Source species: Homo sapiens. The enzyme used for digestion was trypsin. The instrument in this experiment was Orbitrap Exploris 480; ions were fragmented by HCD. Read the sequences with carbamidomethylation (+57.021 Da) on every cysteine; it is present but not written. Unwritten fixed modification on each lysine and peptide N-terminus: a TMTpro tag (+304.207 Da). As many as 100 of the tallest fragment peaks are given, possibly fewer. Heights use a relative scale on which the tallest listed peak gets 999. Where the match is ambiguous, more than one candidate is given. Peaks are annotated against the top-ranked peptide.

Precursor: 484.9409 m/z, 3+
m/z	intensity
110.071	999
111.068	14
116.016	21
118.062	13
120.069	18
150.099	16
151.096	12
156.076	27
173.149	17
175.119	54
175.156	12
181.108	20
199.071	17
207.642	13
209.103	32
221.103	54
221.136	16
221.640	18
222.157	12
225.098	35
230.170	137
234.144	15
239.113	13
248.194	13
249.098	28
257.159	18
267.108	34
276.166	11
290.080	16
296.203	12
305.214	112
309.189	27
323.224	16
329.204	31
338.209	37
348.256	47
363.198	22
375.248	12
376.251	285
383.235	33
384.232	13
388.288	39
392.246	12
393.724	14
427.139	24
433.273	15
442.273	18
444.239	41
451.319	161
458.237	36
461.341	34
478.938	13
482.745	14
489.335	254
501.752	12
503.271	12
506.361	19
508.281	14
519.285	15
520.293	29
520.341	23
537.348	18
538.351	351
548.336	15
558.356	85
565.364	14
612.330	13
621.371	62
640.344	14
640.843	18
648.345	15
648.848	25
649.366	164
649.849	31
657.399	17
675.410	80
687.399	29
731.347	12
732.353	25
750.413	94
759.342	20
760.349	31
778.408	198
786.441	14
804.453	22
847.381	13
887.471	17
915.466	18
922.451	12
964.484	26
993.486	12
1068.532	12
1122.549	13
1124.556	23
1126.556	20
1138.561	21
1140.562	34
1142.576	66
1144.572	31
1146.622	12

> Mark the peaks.
y1	451.319
y2	538.351
y3	675.410
y3^2+	338.209
y4	804.453
y5	964.484
y5^2+	482.745
b1	376.251
b2	489.335
b3	649.366
b4	778.408
b5	915.466
b5^2+	458.237
b6^2+	501.752
y2-H2O	520.341
y3-H2O	657.399
y3-H2O^2+	329.204
y4-H2O	786.441
y4-H2O^2+	393.724
a1	348.256
a2	461.341
a3	621.371
a4	750.413
a5	887.471
parent-H2O^3+	478.938
int(HS)	225.098
int(EH-CO)	239.113
int(EH-H2O)	249.098
int(EH)	267.108
int(CE)	290.080
int(CEH)	427.139
immonium H	110.071
cleaved tag	305.214

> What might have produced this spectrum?
ALCEHSK (99%)

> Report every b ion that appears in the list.
b1, b2, b3, b4, b5 and b6.

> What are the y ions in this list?
y1, y2, y3, y4 and y5.

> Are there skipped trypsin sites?
None were missed.